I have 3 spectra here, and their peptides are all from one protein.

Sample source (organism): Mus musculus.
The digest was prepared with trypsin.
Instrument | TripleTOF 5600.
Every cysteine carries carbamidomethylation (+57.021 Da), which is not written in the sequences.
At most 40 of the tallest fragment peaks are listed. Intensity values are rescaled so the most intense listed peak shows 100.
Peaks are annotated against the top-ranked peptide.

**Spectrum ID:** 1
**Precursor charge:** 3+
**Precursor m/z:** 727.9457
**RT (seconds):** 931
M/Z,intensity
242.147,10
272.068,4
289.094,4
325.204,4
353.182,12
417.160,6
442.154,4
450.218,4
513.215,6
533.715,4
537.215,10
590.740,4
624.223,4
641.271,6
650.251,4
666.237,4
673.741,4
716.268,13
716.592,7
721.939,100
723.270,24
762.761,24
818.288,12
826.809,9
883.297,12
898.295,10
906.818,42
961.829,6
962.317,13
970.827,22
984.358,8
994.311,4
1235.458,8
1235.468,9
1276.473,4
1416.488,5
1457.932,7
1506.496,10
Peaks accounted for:
- y4, 537.22
- y6 +GE, 723.27
- y7 +C, 883.30
- y7²⁺, 442.15
- y8 +T, 984.36
- y10 +HN, 1235.46
- y12²⁺ +CE, 762.76
- y13²⁺ +Q, 826.81
- y14²⁺ +C, 906.82
- y15²⁺ +Q, 970.83
- b2 +QL, 242.15
- b10²⁺, 650.25
- y11-H2O²⁺, 673.74
- y12-H2O, 1506.50
- y13-NH3²⁺, 818.29
- y14-NH3²⁺, 898.30
- y15-H2O²⁺, 961.83
- y15-NH3²⁺, 962.32
- b3-NH3, 353.18
- b4-NH3, 513.22
- b5-NH3, 641.27
- b8-H2O²⁺, 533.72
- b9-H2O²⁺, 590.74
- precursor-H2O³⁺, 721.94
- internal-QC, 289.09
Candidates:
1. QLQCQCEHNTCGESCDR, very strong

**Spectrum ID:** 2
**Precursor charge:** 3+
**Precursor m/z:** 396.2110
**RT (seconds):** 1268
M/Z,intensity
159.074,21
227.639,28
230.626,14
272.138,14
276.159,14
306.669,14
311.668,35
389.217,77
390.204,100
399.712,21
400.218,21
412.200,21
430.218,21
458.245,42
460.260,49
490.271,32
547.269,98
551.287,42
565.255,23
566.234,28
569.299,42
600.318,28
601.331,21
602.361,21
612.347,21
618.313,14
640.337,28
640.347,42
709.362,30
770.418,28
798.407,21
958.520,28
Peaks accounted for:
- y3 +VDR, 389.22
- y4 +A, 460.26
- y4²⁺, 230.63
- y6 +AS, 618.31
- y9²⁺ +PLS, 458.25
- b2 +DR, 272.14
- b5 +PLS, 569.30
- b6 +A, 640.34
- b8 +SA, 798.41
- b8²⁺, 399.71
- y6-H2O, 600.32
- b5-H2O, 551.29
- b6-H2O²⁺, 311.67
- b7-H2O, 709.36
- a6, 612.35
- precursor-H2O³⁺, 390.20
Candidates:
1. DRPLSASAVDR, very strong

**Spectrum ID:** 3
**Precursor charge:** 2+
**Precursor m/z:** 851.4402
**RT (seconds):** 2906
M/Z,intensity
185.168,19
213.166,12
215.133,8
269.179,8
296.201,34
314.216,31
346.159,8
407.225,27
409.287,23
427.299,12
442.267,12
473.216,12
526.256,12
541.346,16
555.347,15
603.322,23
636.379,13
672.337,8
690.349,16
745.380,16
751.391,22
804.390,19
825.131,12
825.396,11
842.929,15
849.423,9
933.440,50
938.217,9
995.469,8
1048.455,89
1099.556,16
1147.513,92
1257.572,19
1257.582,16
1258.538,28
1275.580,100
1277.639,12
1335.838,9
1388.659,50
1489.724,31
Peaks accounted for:
- y5, 603.32
- y6 +S, 690.35
- y7 +N, 804.39
- y8 +E, 933.44
- y9 +D, 1048.46
- y10 +V, 1147.51
- y11 +Q, 1275.58
- y12 +I, 1388.66
- y13 +T, 1489.72
- b4, 427.30
- b5 +Q, 555.35
- b10, 1099.56
- y6-H2O, 672.34
- y11-H2O, 1257.58
- y11-NH3, 1258.54
- b3-H2O, 296.20
- b4-H2O, 409.29
- a2, 185.17
- precursor-NH3²⁺, 842.93
- internal-TIQV, 442.27
Candidates:
1. VITIQVDENSPVEMK, very strong

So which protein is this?
Laminin subunit alpha-1 (Lama1, P19137).